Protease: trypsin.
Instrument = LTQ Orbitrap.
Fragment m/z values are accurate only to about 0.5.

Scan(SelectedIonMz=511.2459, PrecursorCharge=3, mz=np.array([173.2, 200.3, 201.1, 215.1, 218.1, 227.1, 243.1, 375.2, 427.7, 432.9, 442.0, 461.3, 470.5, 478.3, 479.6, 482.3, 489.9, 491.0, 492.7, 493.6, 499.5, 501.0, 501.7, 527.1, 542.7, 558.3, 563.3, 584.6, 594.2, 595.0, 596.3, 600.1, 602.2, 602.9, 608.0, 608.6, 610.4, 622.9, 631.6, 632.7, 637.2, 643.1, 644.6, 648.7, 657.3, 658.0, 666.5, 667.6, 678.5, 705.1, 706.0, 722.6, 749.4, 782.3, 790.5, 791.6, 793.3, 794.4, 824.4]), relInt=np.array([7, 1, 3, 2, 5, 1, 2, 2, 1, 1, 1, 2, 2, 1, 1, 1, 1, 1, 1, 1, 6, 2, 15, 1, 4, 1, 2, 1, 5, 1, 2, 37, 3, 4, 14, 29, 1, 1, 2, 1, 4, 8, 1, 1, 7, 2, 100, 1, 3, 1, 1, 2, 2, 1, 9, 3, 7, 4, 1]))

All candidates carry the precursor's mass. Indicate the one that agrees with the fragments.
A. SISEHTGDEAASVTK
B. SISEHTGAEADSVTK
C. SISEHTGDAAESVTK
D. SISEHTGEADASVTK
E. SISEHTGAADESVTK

Option E, SISEHTGAADESVTK.

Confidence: high, 99%
Peak identities: 666.5 y13^2+, 643.1 b13^2+, 657.3 y13-18^2+, 173.2 a2, 678.5 y6, 201.1 b2